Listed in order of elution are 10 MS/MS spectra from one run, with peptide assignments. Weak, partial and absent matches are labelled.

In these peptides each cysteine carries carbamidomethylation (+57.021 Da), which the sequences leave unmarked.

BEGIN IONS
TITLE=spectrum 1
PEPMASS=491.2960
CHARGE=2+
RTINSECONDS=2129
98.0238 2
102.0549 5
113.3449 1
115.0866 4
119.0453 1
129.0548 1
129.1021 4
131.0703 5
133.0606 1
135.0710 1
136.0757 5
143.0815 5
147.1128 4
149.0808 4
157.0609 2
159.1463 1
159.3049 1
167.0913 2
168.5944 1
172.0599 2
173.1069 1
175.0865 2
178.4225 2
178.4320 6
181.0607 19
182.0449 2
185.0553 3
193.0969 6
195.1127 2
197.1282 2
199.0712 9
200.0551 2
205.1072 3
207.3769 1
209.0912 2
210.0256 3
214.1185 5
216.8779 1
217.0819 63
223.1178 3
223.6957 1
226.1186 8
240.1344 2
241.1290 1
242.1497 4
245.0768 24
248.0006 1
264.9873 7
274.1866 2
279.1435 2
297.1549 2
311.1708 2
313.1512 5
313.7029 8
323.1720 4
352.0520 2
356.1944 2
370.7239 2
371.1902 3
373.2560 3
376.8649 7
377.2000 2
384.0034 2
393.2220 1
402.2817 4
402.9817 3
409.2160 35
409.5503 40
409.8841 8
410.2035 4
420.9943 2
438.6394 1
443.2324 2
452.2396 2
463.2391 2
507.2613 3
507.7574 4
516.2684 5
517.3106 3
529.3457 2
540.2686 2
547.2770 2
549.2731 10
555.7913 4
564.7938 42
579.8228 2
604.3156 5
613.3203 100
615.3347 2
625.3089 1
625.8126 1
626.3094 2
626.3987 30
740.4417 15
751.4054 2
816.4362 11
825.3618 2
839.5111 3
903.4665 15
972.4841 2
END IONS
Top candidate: AAVNPGVVVR, 65%
Assignments: a2 at 115.0866 | b2 at 143.0815 | b3 at 242.1497 | y2 at 274.1866 | y6^2 at 313.7029 | b4 at 356.1944 | y7^2 at 370.7239 | y3 at 373.2560 | y5 at 529.3457 | y6 at 626.3987 | y7 at 740.4417 | y8 at 839.5111

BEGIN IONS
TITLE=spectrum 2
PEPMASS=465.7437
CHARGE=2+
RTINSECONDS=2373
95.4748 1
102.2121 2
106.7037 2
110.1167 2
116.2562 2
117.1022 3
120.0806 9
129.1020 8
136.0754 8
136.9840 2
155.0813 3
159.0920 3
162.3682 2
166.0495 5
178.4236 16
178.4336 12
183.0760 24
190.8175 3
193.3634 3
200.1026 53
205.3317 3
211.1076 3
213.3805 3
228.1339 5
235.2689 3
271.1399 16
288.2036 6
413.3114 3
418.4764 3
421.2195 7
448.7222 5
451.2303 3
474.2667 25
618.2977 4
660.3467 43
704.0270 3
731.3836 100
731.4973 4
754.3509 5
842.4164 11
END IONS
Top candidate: AQAWGERL, 98%
Monoisotopic mass: 929.4719 Da
Cleavages seen: 4 of 7
Protein's organism: Homo sapiens
Specificity: one end was not made by the enzyme
Order not fixed by the main ion series: A1-Q2, G5-E6, R7-L8
Assignments: Imm-W at 159.0920 | b2-NH3 at 183.0760 | b2 at 200.1026 | b3 at 271.1399 | y2 at 288.2036 | y7-H2O^2 at 421.2195 | y4 at 474.2667 | y5 at 660.3467 | y6 at 731.3836 | y7-NH3 at 842.4164

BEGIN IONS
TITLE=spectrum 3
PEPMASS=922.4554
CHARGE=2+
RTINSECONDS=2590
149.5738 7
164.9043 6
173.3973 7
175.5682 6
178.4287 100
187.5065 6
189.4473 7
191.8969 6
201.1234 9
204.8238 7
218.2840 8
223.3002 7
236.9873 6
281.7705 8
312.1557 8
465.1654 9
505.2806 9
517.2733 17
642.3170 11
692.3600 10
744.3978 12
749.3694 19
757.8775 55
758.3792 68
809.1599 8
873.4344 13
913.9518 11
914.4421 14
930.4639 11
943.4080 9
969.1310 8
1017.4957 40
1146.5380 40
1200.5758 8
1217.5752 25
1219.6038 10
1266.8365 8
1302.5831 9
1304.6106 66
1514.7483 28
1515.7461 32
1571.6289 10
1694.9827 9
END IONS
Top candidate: VTEPISAESGEQVERVN, 99%
Monoisotopic mass: 1842.8959 Da
Cleavages seen: 10 of 16
Protein's organism: Homo sapiens
Specificity: one end was not made by the enzyme
Order not fixed by the main ion series: V1-T2, P4-I5, Q12-V13, E14-N17
Assignments: b2 at 201.1234 | b3-H2O at 312.1557 | y4 at 517.2733 | y6 at 744.3978 | y14-NH3^2 at 749.3694 | y14^2 at 757.8775 | y14^2+i at 758.3792 | y7 at 873.4344 | p-NH3^2 at 913.9518 | b9 at 914.4421 | y8 at 930.4639 | y9 at 1017.4957 | y10 at 1146.5380 | y11 at 1217.5752 | y12 at 1304.6106 | y14 at 1514.7483 | y14+i at 1515.7461

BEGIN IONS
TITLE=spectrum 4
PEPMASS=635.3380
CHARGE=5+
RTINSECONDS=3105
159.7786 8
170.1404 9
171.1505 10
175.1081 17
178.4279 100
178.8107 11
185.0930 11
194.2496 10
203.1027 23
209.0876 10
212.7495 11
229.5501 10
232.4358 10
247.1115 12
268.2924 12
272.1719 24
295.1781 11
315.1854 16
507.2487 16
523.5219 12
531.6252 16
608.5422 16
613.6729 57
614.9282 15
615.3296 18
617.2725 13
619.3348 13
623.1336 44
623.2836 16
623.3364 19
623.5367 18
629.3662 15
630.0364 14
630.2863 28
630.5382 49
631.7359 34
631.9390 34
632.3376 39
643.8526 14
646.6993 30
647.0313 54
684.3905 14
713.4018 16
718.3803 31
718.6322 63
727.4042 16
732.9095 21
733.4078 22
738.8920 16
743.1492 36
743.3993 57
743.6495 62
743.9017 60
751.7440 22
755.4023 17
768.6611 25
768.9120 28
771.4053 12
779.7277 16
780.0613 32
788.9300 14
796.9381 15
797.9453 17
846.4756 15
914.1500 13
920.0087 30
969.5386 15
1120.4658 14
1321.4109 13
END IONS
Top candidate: TTVM[+15.9949]VKNEDSLVFVQTDKSIYKPGQTVK as its M+1 isotope, 85%
Monoisotopic mass: 3170.6533 Da
Cleavages seen: 11 of 27
Protein's organism: Homo sapiens
Order not fixed by the main ion series: V3-E8, T16-K22, P23-K28
Assignments: a2 at 175.1081 | b2-H2O at 185.0930 | b2 at 203.1027 | y6^2 at 315.1854 | y14^3 at 531.6252 | y16^3 at 613.6729 | y27^5 at 614.9282 | y6 at 629.3662 | p-NH3^5 at 631.7359 | p-NH3^5+i at 631.9390 | y17^3 at 646.6993 | y17^3+i at 647.0313 | y18^3 at 684.3905 | y19^3 at 713.4018 | y13^2 at 732.9095 | y13^2+i at 733.4078 | y20^3 at 751.7440 | y14^2 at 796.9381 | y15^2 at 846.4756 | y16^2 at 920.0087 | y17^2 at 969.5386

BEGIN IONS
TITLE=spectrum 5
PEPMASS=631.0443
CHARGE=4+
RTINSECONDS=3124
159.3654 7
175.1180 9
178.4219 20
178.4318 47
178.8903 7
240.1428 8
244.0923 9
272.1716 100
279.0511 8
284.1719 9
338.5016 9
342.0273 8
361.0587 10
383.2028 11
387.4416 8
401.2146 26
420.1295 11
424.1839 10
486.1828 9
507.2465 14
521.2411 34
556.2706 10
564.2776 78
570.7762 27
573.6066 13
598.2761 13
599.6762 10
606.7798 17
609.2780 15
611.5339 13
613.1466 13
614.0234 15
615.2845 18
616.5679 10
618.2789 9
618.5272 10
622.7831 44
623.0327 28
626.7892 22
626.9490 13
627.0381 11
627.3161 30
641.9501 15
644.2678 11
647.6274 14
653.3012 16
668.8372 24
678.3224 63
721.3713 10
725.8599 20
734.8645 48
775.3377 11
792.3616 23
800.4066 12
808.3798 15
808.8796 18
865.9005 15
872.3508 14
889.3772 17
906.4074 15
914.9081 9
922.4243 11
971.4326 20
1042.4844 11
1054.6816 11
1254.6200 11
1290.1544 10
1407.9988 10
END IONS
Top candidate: DQT[+27.9949]IRFDHVITNM[+15.9949]NNNYEPR, 75%; alternatively [+27.9949]-DQTIRFDHVITNM[+15.9949]NNNYEPR, 5%
Localization is not certain.
Assignments, assuming the first: y1 at 175.1180 | b2 at 244.0923 | y2 at 272.1716 | y3-H2O at 383.2028 | y3 at 401.2146 | b8^2 at 521.2411 | y4 at 564.2776 | b9^2 at 570.7762 | b15^3 at 615.2845 | p-NH3^4 at 626.7892 | p-NH3^4+i at 627.0381 | b10^2 at 627.3161 | b16^3 at 653.3012 | b11-H2O^2 at 668.8372 | y5 at 678.3224 | b12-H2O^2 at 725.8599 | b12^2 at 734.8645 | y6-NH3 at 775.3377 | y6 at 792.3616 | b13^2 at 808.3798 | b13^2+i at 808.8796 | y7-NH3 at 889.3772 | y7 at 906.4074 | b15^2 at 922.4243

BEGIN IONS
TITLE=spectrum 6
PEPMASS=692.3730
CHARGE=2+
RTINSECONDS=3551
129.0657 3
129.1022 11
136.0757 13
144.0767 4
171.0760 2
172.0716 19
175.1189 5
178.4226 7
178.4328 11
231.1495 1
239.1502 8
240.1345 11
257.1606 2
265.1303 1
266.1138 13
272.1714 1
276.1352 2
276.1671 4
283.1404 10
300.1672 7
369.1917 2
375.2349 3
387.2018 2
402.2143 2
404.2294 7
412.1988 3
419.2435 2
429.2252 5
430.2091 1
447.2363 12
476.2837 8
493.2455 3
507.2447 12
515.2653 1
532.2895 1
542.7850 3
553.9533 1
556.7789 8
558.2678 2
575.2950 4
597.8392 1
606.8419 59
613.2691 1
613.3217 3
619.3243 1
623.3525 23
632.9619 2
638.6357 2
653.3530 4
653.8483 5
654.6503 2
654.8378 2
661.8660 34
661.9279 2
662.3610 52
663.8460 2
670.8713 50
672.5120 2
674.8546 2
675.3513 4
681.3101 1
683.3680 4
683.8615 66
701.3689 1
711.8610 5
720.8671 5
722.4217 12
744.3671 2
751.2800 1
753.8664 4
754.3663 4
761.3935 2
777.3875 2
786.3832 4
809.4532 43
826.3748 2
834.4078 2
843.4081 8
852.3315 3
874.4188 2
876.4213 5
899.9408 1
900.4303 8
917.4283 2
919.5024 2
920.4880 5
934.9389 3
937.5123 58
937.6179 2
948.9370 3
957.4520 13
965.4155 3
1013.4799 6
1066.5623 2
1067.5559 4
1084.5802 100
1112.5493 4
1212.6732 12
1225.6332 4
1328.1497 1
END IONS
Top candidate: [+43.0058]-QKFQSVFTVTR, 85%
Monoisotopic mass: 1382.7306 Da
Cleavages seen: 10 of 10
Protein's organism: Homo sapiens
Order not fixed by the main ion series: none
Assignments: a1 at 144.0767 | b1 at 172.0716 | y1 at 175.1189 | a2 at 272.1714 | int FQ at 276.1352 | y2 at 276.1671 | b2-NH3 at 283.1404 | b2 at 300.1672 | y3 at 375.2349 | int KFQ at 404.2294 | a3 at 419.2435 | b3-H2O at 429.2252 | b3-NH3 at 430.2091 | b3 at 447.2363 | y4 at 476.2837 | b4-NH3 at 558.2678 | b4 at 575.2950 | y10-H2O^2 at 597.8392 | y10^2 at 606.8419 | y5 at 623.3525 | p-H2O^2 at 683.3680 | p-NH3^2 at 683.8615 | y6 at 722.4217 | b6-NH3 at 744.3671 | b6 at 761.3935 | y7 at 809.4532 | y8-H2O at 919.5024 | y8-NH3 at 920.4880 | y8 at 937.5123 | y9-H2O at 1066.5623 | y9-NH3 at 1067.5559 | y9 at 1084.5802 | y10 at 1212.6732

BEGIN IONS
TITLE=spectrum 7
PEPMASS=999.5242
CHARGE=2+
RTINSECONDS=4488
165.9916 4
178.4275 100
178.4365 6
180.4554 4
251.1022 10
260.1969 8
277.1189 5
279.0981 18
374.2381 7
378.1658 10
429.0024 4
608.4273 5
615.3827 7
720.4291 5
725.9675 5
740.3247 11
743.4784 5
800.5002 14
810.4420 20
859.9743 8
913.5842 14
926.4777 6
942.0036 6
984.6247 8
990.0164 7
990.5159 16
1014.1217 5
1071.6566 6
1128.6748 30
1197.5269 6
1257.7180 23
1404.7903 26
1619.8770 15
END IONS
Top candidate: DYVSQFEGSALGKQLNLK as its M+1 isotope, 99%
Monoisotopic mass: 1996.0266 Da
Cleavages seen: 13 of 17
Protein's organism: Homo sapiens
Order not fixed by the main ion series: D1-Y2, S4-Q5, Q14-L15, L17-K18
Assignments: a2 at 251.1022 | y2 at 260.1969 | int FE at 277.1189 | b2 at 279.0981 | y3 at 374.2381 | b3 at 378.1658 | y5 at 615.3827 | b6 at 740.3247 | y6 at 743.4784 | y7 at 800.5002 | y15^2 at 810.4420 | y16^2 at 859.9743 | y8 at 913.5842 | y9 at 984.6247 | p-H2O^2 at 990.0164 | p-NH3^2 at 990.5159 | y10 at 1071.6566 | y11 at 1128.6748 | y12 at 1257.7180 | y13 at 1404.7903 | y15 at 1619.8770

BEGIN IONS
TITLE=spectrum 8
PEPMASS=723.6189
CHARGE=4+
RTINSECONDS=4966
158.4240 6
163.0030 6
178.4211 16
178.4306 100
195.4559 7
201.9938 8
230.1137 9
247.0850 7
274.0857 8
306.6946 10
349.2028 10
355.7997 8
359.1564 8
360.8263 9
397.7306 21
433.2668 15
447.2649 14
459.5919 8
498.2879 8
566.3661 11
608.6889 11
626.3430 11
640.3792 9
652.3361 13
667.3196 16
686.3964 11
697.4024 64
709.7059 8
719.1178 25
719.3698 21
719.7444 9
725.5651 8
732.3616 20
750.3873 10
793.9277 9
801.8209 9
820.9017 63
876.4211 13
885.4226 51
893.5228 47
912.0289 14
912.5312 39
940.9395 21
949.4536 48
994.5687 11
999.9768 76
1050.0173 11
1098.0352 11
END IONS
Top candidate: LREQLGPVTQEFW[+3.9949]DNLEKETEGLR, 35%
Assignments: int TQ at 230.1137 | b6^2 at 349.2028 | int TQE at 359.1564 | b7^2 at 397.7306 | b8^2 at 447.2649 | b11^2 at 626.3430 | b5 at 640.3792 | y11^2 at 652.3361 | b6 at 697.4024 | p-H2O^4 at 719.1178 | p-NH3^4 at 719.3698 | y18^3 at 732.3616 | y13^2 at 820.9017 | y14-H2O^2 at 876.4211 | y14^2 at 885.4226 | b8 at 893.5228 | y15-NH3^2 at 940.9395 | y15^2 at 949.4536 | b9 at 994.5687 | y16^2 at 999.9768 | y18^2 at 1098.0352

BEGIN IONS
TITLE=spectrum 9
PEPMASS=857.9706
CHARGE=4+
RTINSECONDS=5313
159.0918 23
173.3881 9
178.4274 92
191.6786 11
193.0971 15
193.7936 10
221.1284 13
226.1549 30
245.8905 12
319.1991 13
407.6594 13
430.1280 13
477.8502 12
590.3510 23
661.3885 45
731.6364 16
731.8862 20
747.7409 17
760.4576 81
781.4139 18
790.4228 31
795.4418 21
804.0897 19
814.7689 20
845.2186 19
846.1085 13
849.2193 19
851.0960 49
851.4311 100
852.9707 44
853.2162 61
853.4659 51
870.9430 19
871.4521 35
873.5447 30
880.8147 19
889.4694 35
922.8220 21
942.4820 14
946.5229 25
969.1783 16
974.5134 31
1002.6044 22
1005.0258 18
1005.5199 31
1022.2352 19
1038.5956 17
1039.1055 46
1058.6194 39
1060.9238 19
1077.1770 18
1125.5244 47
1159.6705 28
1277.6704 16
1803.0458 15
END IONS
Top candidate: FTNDIKDAGYPKPIFKGFGGLTGQIVAALSTAK as its M+3 isotope, 90%
Monoisotopic mass: 3424.8395 Da
Cleavages seen: 9 of 32
Protein's organism: Homo sapiens
Order not fixed by the main ion series: F1-Y10, P11-K12, P13-L21, G23-Q24, A28-S30, T31-K33
Assignments: a2 at 221.1284 | y3 at 319.1991 | y6 at 590.3510 | y7 at 661.3885 | y8 at 760.4576 | p-NH3^4 at 852.9707 | p-NH3^4+i at 853.2162 | p-NH3^4+2i at 853.4659 | y9 at 873.5447 | b25^3 at 889.4694 | y21^2 at 1038.5956 | y21^2+i at 1039.1055 | y11 at 1058.6194 | b10 at 1125.5244 | y12 at 1159.6705

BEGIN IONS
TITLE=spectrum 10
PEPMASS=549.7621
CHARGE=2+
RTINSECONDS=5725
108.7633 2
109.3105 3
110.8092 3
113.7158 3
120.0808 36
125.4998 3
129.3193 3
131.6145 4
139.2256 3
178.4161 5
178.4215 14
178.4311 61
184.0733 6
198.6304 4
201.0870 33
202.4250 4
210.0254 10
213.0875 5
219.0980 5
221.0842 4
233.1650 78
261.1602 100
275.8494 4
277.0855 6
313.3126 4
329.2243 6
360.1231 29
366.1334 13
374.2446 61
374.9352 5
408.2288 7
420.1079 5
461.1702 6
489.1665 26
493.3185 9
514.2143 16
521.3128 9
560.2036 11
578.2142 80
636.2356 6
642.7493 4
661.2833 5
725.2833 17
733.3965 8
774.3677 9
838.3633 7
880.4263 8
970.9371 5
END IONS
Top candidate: FLLFPDM[+15.9949]EA, 99%
Monoisotopic mass: 1097.5103 Da
Cleavages seen: 5 of 8
Protein's organism: Homo sapiens
Specificity: one end was not made by the enzyme
Order not fixed by the main ion series: F1-L2, P5-D6, E8-A9
Assignments: Imm-F at 120.0808 | y2-H2O at 201.0870 | int PD at 213.0875 | y2 at 219.0980 | a2 at 233.1650 | b2 at 261.1602 | int M[+15.9949]E at 277.0855 | int PDM[+15.9949] at 360.1231 | y3 at 366.1334 | b3 at 374.2446 | int PDM[+15.9949]E at 489.1665 | a4 at 493.3185 | y5-CH4SO at 514.2143 | b4 at 521.3128 | y5-H2O at 560.2036 | y5 at 578.2142 | y6-CH4SO at 661.2833 | y6 at 725.2833 | b6 at 733.3965 | y7-CH4SO at 774.3677 | y7 at 838.3633 | b7 at 880.4263

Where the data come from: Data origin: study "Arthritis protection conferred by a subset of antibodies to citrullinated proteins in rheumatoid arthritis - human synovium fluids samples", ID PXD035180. Source species: Homo sapiens. The proteins underwent trypsin digestion. Run on Orbitrap Fusion Lumos, fragmented with HCD.